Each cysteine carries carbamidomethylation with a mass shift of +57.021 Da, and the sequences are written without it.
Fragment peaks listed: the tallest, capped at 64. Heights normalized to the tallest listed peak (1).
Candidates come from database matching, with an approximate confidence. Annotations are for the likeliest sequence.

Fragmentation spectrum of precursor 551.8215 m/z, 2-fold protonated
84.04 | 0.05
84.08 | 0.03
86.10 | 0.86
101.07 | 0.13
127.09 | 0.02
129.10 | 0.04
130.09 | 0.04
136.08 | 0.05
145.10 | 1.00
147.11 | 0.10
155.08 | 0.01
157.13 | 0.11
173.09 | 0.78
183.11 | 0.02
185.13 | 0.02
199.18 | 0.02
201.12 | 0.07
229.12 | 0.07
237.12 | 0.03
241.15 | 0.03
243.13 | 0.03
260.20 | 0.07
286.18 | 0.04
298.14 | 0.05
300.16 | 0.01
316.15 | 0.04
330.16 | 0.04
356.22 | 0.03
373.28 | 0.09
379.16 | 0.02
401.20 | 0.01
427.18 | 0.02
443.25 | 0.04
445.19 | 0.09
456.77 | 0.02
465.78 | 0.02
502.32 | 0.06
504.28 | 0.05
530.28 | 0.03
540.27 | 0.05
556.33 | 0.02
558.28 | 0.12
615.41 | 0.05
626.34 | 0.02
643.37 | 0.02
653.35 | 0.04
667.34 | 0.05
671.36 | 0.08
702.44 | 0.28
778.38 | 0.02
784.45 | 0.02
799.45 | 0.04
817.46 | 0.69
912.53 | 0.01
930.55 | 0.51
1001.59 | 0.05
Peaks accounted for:
| m/z | ion |
|---|---|
| 147.11 | y1 +K |
| 260.20 | y2 +L |
| 373.28 | y3 +L |
| 502.32 | y4 +E |
| 615.41 | y5 +L |
| 702.44 | y6 +S |
| 817.46 | y7 +D |
| 930.55 | y8 +I |
| 465.78 | y8²⁺ |
| 1001.59 | y9 +A |
| 173.09 | b2 +TA |
| 286.18 | b3 +I |
| 401.20 | b4 +D |
| 129.10 | y1-H2O |
| 130.09 | y1-NH3 |
| 799.45 | y7-H2O |
| 912.53 | y8-H2O |
| 456.77 | y8-H2O²⁺ |
| 155.08 | b2-H2O |
| 145.10 | a2 |
| 157.13 | AI-CO internal |
| 183.11 | SL-H2O internal |
| 185.13 | AI internal |
| 201.12 | SL internal |
| 229.12 | ID internal |
| 243.13 | LE internal |
| 298.14 | IDS-H2O internal |
| 300.16 | AID internal |
| 316.15 | IDS internal |
| 330.16 | SLE internal |
| 356.22 | LEL internal |
| 443.25 | SLEL internal |
| 445.19 | DSLE internal |
| 84.04 | imm(E-H2O) |
| 84.08 | imm(K-NH3) |
| 86.10 | imm(L/I) |
Leading candidate: TAIDSLELLK
Probability correct: 99%
Next best: nothing close
Modified residues: none
Chemical formula: C49H87N11O17
Theoretical neutral mass: 1101.6281 Da
Precursor mass error: +0.3 ppm
Explained intensity: 87%
Backbone bonds with an ion: 9 of 9
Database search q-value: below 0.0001
Taxon: Nezara viridula
Precursor neutral mass: 1101.628 Da
Order taken from the database: none

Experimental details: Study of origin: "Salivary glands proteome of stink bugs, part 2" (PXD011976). Organism(s): Nezara viridula. The sample: material: salivary glands; sex and stage: mature female; extract: soluble protein extract, trypsin digest. For digestion, trypsin was used. Measurements were performed with Q Exactive Plus as the instrument.